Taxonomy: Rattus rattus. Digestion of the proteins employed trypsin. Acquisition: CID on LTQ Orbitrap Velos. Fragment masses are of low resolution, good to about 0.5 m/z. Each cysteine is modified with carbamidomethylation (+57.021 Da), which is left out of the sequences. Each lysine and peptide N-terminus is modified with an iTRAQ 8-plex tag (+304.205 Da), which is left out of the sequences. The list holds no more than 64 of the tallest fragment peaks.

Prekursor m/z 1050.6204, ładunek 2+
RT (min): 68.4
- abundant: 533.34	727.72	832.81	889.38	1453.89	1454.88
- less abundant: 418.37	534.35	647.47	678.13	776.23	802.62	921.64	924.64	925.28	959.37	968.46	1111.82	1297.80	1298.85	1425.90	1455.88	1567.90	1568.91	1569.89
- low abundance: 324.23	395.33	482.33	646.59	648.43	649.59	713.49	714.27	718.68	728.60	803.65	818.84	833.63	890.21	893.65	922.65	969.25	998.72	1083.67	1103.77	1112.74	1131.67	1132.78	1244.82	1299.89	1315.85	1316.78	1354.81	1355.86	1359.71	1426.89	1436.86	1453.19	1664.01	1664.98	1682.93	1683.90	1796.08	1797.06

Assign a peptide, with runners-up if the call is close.
IDLRPVLGEGVPILASF [confident, 99%]

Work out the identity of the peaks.
y3 324.23, b1 418.37, b2 533.34, b2 iso1 534.35, b3 646.59, y6 647.47, y6 iso1 648.43, b10²⁺ 678.13, b11²⁺ or y14²⁺ 727.72, b4 802.62, b13²⁺ 832.81, b14²⁺ 889.38, b15²⁺ 924.64, b16²⁺ 968.46, b6 998.72, a7 1083.67, b7 1111.82, b7 iso1 1112.74, b9 1297.80, b10 1354.81, b10 iso1 1355.86, a11 1425.90, b11 1453.89, y14 1454.88, y14 iso1 1455.88, y15 1567.90, y15 iso1 1568.91, b13 1664.01, y16 1682.93, y16 iso1 1683.90